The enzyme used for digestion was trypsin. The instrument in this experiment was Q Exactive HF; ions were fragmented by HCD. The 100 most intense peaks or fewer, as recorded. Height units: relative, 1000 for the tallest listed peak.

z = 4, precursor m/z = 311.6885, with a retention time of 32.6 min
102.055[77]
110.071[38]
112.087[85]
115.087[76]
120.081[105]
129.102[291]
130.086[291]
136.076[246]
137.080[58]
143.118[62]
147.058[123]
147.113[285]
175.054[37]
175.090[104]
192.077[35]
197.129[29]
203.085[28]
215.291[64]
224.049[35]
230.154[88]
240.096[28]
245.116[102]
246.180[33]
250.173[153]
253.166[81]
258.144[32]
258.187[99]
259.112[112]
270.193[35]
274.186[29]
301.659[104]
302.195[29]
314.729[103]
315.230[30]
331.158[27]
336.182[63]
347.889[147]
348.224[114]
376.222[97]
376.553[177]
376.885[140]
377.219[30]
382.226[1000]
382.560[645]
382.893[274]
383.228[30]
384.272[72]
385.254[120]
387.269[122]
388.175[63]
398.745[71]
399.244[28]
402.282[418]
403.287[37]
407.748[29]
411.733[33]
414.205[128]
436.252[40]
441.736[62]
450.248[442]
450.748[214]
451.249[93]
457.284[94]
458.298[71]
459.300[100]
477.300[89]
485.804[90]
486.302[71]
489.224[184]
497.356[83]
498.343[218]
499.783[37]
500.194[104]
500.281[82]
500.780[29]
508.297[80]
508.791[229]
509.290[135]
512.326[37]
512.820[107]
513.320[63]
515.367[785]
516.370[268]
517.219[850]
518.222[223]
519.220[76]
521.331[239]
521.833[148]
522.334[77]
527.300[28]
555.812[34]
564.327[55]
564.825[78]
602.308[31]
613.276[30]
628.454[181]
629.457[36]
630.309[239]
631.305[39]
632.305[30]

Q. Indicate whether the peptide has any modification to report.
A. No, there is none to report.

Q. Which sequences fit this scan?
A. VCARGEIIRVK [0.99]

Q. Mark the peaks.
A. immonium E at 102.055; immonium R-NH3 at 112.087; y1-H2O+ at 129.102; y1-NH3+ at 130.086; int CA-CO at 147.058; y1+ at 147.113; int CA at 175.054; a2+ at 175.090; b2+ at 203.085; y2+ at 246.180; y4++ at 258.187; int IR at 270.193; y5++ at 314.729; y5++ M+1 at 315.230; y9+++ at 347.889; y9+++ M+1 at 348.224; y10+++ at 382.226; y10+++ M+1 at 382.560; y10+++ M+2 at 382.893; y10+++ M+3 at 383.228; y3-H2O+ at 384.272; y3-NH3+ at 385.254; int CARG at 388.175; y3+ at 402.282; y3+ M+1 at 403.287; y8-NH3++ at 477.300; y4-H2O+ at 497.356; y4-NH3+ at 498.343; b9++ at 499.783; y9-H2O++ at 512.326; y9-NH3++ at 512.820; y9-NH3++ M+1 at 513.320; y4+ at 515.367; y4+ M+1 at 516.370; y9++ at 521.331; y9++ M+1 at 521.833; y9++ M+2 at 522.334; y10-NH3++ at 564.327; y5+ at 628.454; y5+ M+1 at 629.457